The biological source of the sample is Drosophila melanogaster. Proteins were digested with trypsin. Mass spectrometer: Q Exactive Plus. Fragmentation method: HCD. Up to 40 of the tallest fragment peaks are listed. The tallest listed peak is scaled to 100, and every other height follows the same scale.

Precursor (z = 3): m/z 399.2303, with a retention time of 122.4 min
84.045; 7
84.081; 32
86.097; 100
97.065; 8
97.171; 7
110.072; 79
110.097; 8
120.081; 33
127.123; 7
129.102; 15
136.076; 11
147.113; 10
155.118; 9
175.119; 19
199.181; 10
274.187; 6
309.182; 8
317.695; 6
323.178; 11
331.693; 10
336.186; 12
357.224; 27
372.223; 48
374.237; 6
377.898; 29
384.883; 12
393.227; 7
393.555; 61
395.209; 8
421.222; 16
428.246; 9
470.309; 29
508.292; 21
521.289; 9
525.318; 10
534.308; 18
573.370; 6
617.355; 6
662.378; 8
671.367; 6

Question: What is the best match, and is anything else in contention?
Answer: [+26.0157]-KWALHIM[+15.9949]VR 90%

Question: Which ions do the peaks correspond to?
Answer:
84.081 → imm(K-NH3)
86.097 → imm(L/I)
110.072 → imm(H)
127.123 → a1
155.118 → b1
175.119 → y1
274.187 → y2
323.178 → b5-NH3²⁺
331.693 → b5²⁺
336.186 → y5²⁺
357.224 → y3-CH4SO
377.898 → precursor-CH4SO³⁺
393.227 → precursor-H2O³⁺
393.555 → precursor-NH3³⁺
395.209 → b3-NH3
421.222 → y3
428.246 → y7²⁺
470.309 → y4-CH4SO
508.292 → b4-NH3
521.289 → y8²⁺
525.318 → b4
534.308 → y4
662.378 → b5
671.367 → y5

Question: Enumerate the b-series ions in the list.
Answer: b1, b4 and b5.

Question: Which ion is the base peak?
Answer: The ion imm(L/I) gives the peak at m/z 86.097; it corresponds to the immonium ion of leucine or isoleucine.